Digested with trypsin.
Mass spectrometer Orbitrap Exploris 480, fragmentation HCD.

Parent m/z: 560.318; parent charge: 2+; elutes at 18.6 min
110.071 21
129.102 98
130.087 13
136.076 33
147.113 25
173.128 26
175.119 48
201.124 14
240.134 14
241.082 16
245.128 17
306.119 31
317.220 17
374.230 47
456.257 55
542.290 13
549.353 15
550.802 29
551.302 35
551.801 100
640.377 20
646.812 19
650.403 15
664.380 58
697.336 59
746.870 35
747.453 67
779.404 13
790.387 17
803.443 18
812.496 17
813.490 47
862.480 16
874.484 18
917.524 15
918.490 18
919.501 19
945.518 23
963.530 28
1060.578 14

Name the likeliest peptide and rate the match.
RAIDIAYAAR
Certainty: 99%
Runners-up: none

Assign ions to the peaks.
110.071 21 unknown
129.102 98 unknown
130.087 13 unknown
136.076 33 imm(Y)
147.113 25 unknown
173.128 26 unknown
175.119 48 y1
201.124 14 unknown
240.134 14 unknown
241.082 16 unknown
245.128 17 unknown
306.119 31 unknown
317.220 17 unknown
374.230 47 unknown
456.257 55 b4
542.290 13 unknown
549.353 15 unknown
550.802 29 unknown
551.302 35 y5
551.801 100 prec-NH3++
640.377 20 b6
646.812 19 unknown
650.403 15 unknown
664.380 58 y6
697.336 59 unknown
746.870 35 unknown
747.453 67 unknown
779.404 13 y7
790.387 17 unknown
803.443 18 b7
812.496 17 unknown
813.490 47 unknown
862.480 16 unknown
874.484 18 b8
917.524 15 a9
918.490 18 unknown
919.501 19 unknown
945.518 23 b9
963.530 28 y9
1060.578 14 unknown

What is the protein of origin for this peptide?
4-hydroxy-3-methylbut-2-enyl diphosphate reductase (ispH, B2UM22), residues 66 to 75.